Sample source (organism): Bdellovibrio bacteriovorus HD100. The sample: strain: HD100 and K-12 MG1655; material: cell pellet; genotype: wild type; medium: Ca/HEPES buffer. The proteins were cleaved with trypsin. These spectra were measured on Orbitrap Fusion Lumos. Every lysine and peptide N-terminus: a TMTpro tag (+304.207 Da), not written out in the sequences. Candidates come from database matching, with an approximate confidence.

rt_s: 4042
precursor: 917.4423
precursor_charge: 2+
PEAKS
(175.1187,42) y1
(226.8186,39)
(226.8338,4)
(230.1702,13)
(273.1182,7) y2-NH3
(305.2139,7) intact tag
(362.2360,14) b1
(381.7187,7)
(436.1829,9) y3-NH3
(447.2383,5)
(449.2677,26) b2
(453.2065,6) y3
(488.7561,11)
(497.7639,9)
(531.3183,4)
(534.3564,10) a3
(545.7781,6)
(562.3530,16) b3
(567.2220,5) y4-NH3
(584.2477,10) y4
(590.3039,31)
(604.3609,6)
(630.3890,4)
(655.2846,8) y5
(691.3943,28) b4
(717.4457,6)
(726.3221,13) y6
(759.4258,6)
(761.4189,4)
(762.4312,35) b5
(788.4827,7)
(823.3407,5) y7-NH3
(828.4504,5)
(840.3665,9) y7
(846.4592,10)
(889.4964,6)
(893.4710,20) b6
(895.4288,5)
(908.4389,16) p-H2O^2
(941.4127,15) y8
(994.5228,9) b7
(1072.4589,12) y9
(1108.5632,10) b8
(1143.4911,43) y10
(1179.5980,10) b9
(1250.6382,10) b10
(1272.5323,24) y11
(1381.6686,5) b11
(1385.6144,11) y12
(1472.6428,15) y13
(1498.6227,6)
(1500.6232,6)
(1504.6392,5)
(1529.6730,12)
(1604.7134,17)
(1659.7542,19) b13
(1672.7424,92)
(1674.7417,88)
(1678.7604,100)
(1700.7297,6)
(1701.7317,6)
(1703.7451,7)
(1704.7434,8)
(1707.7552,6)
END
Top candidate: GSIEAMTNAAMYDR
Posterior probability: 0.99
Chemical formula: C70[13C]7H125N19[15N]2O26S2
Error: -1.2 ppm
Intensity explained: 46%
Residues whose order the peaks leave open: Y12-D13